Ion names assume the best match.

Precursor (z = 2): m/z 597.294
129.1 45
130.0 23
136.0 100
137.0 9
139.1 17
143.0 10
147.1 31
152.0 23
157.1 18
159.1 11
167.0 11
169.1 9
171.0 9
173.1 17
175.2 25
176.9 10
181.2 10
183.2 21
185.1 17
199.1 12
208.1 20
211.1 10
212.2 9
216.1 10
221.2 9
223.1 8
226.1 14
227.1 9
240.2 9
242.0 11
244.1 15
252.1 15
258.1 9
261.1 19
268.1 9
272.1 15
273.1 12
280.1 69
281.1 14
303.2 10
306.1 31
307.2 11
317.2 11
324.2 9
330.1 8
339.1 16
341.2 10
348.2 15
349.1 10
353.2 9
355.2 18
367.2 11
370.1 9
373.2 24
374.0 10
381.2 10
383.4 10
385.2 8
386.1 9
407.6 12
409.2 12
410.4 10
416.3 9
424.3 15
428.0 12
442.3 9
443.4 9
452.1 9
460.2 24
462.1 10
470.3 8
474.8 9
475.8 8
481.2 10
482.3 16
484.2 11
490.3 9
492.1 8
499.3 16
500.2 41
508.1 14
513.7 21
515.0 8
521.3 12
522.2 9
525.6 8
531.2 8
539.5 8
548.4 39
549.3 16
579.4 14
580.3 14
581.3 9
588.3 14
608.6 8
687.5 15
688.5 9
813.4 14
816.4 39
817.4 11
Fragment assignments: 147.1 y1 +K, 373.2 y3 +PE, 460.2 y4 +S, 687.5 y6 +VK, 816.4 y7 +E, 129.1 y1-H2O, 167.0 b2-H3PO4, 280.1 b3-H3PO4, 409.2 b4-H3PO4, 548.4 p-H3PO4(2+), 688.5 y6 isotope, 817.4 y7 isotope
Rank 1: S[+79.9663]PIEVKSPEK, confident
Mods: phosphorylation on S1; Chemical formula: C49H85N12O20P; Theoretical neutral mass: 1192.5741 Da; Intensity explained: 22%; Backbone bonds with an ion: 5 of 9; Source protein: Neurofilament heavy polypeptide (Nefh, P19246); Residues: 763-772; Precursor neutral mass: 1192.573 Da

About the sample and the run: Organism: Mus musculus. Instrument used: Orbitrap Fusion Lumos. Fragment masses are of low resolution, good to about 0.5 m/z.